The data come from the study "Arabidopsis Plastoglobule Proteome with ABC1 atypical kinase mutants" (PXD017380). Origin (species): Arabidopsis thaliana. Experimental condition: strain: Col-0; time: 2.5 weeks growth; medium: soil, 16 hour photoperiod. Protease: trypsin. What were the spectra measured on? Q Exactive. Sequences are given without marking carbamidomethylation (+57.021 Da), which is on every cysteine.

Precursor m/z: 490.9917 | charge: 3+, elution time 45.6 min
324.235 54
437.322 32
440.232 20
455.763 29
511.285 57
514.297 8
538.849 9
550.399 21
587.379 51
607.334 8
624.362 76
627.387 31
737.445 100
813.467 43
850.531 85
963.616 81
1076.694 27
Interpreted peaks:
m/z 440.232: y3 +QHR
m/z 624.362: y5 +IA
m/z 737.445: y6 +L
m/z 850.531: y7 +L
m/z 963.616: y8 +L
m/z 1076.694: y9 +L
m/z 538.849: y9^2
m/z 587.379: y10^2 +P
m/z 607.334: y5-NH3
m/z 550.399: PLLLL internal
Peptide candidates: {"LAIPLLLLIAQHR": "secure"}
Chemical formula: C70H123N19O15
Theoretical neutral mass: 1469.9446 Da
Precursor mass error: +5.9 ppm
Intensity explained: 65%
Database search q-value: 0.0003
Residues the ladder does not order: L1-I3, I9-A10, Q11-R13